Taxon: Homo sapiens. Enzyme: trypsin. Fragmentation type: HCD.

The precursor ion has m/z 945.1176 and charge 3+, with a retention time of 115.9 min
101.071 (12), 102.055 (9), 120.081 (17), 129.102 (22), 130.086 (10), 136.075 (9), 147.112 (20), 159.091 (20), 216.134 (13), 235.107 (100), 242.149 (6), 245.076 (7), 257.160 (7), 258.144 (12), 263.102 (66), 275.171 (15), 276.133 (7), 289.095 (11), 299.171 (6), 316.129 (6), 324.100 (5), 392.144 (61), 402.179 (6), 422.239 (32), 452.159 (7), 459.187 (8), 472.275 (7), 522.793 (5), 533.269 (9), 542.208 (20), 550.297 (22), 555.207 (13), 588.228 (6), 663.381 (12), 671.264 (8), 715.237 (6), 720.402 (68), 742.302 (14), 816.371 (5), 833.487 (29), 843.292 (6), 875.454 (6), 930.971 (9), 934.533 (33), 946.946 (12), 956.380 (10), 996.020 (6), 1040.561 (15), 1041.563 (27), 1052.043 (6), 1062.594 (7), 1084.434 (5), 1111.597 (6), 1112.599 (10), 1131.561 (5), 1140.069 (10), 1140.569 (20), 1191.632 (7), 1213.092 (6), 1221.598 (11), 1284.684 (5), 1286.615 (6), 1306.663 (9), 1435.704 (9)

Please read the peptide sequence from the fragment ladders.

The precursor at m/z 945.1176, charge 3+, has a neutral mass of 2832.331 Da.

Beginning at water plus a proton (19.018), read the y ions from the C-terminus:
y1 147.112: +128.094 = K
y2 275.171: +128.059 = Q
y3 422.239: +147.068 = F
y4 550.297: +128.058 = Q
y5 663.381: +113.084 = L/I
y6 720.402: +57.021 = G
y7 833.487: +113.085 = L/I
y8 934.533: +101.046 = T
y9 1062.594: +128.061 = Q
y10 1191.632: +129.038 = E
y11 1306.663: +115.031 = D
y12 1435.704: +129.041 = E
The whole peptide (MH+) lies 1397.63 above the last y ion, matching a gap, left open

The b ladder begins at 1.007 (a proton) and is read from the N-terminus:
b2 263.102: +262.095 = perhaps D + F, or M + M (order unknown)
b3 392.144: +129.042 = E
b4 555.207: +163.063 = Y
b5 715.237: +160.030 = C(+57.02)
b6 843.292: +128.055 = Q
b7 956.380: +113.088 = L/I
b8 1084.434: +128.054 = Q

The complement of y 1435.704 lies 314.21 from b 1084.434: a gap, left open

Putting the steps together: [262.095 Da]EYC[+57.0215]QLQ[314.21 Da]EDEQTLGLQFQK. This is not a full sequence. I and L are not distinguished.

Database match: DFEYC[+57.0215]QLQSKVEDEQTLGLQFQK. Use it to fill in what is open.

- DF: calculated 262.095, observed 262.095
- SKV: calculated 314.195, observed 314.21
Peptide mass: 2832.328 Da (calculated).

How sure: near certain, 99%
Ions assigned: 235.107 is a2, 720.402 is y6, 263.102 is b2, 392.144 is b3, 934.533 is y8, 422.239 is y3, 833.487 is y7, 129.102 is y1-18, 550.297 is y4, 1140.569 is y19^2 iso1, 147.112 is y1, 120.081 is Imm-F, 275.171 is y2, 216.134 is internal SK, 555.207 is b4, 663.381 is y5, 258.144 is y2-17, 101.071 is Imm-Q, 1221.598 is y20^2, 289.095 is internal C[+57.0215]Q, 1140.069 is y19^2, 130.086 is y1-17, 956.380 is b7, 1306.663 is y11, 136.075 is Imm-Y, 930.971 is y16-17^2, 1435.704 is y12, 533.269 is y4-17, 102.055 is Imm-E, 452.159 is internal YC[+57.0215]Q, 276.133 is internal QF, 1062.594 is y9, 245.076 is internal ED, 257.160 is y2-18, 1191.632 is y10, 875.454 is y15^2, 996.020 is y17^2, 299.171 is internal GLQ, 843.292 is b6, 1213.092 is y20-17^2, 402.179 is internal C[+57.0215]QL, 242.149 is internal QL, 715.237 is b5, 1131.561 is y19-17^2, 1084.434 is b8, 522.793 is y9-18^2, 324.100 is internal YC[+57.0215]